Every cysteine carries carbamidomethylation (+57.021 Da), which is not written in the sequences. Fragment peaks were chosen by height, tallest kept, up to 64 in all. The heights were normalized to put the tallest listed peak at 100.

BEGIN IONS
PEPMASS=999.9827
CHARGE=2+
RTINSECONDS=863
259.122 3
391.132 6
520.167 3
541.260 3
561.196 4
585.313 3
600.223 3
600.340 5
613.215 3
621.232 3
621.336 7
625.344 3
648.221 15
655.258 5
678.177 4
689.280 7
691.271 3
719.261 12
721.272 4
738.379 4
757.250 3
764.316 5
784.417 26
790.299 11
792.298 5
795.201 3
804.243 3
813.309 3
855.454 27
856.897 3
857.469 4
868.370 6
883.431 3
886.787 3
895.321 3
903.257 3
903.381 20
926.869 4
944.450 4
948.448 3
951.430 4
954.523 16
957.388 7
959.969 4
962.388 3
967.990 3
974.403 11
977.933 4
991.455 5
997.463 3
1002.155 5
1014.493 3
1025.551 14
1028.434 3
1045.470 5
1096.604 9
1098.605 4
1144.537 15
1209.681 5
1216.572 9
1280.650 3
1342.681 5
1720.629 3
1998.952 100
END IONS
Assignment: M[+15.9949]DQEQAALAAVAPSPTSAPK
Reliability: high, 90%
PTMs: oxidation on M1
Formula: C84H139N23O31S
Calculated mass: 1997.9728 Da
Share of listed intensity explained: 42%
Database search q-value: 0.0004
Labelled peaks: 391.132 [b3], 520.167 [b4], 541.260 [internal PSPTSA], 600.340 [y6], 648.221 [b5], 691.271 [a6], 719.261 [b6], 784.417 [y8], 790.299 [b7], 855.454 [y9], 903.381 [b8], 954.523 [y10], 957.388 [b9-NH3], 967.990 [precursor-CH4SO(2+)], 1025.551 [y11], 1028.434 [b10-NH3], 1045.470 [b10], 1096.604 [y12], 1144.537 [b11], 1209.681 [y13]

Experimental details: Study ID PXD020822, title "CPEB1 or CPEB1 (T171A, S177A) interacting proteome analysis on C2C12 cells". Sample species: Mus musculus. Sample details: strain: C2C12; material: myoblast cells; treatment: mVenus antibody immunoprecipitation; time: 48 hours after transfection; medium: DMEM with 10% fetal bovine serum. Peptides were generated by digestion with trypsin. Analysis was carried out on timsTOF Pro.